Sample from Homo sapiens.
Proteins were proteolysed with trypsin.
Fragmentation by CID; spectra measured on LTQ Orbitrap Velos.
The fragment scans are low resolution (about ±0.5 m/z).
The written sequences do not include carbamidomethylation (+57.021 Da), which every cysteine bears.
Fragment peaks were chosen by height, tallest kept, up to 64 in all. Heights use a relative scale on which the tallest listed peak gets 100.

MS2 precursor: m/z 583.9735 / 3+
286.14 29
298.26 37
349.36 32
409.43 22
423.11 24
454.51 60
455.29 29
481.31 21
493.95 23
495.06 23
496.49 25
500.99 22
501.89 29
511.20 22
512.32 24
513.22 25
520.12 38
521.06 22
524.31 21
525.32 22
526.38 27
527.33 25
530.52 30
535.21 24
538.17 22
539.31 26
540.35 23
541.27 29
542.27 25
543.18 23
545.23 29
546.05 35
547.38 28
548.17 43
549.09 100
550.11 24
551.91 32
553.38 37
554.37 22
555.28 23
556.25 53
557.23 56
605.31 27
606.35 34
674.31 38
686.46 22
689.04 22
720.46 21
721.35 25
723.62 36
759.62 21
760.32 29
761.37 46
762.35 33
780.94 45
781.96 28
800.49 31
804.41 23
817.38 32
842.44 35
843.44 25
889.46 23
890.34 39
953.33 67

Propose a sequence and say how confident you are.
- GK[Label:2H(4)]DHVVSDFSEHGSLK[Label:2H(4)]	99%

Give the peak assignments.
y9++ at 512.32, b5-NH3 at 524.31, b5 at 541.27, y5 at 545.23, y10++ at 556.25, y11++ at 605.31, y6 at 674.31, y13++ at 723.62, y7 at 761.37, y14++ at 780.94, b15++ at 800.49, b8 at 842.44

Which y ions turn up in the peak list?
y5, y6, y7, y9, y10, y11, y13 and y14.

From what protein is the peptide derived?
Delta-1-pyrroline-5-carboxylate synthase (ALDH18A1, P54886), residues 766 to 781.

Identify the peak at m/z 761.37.
The peak at m/z 761.37 is y7: the last 7 residues (SEHGSLK), charge 1+.

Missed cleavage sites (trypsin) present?
None were missed.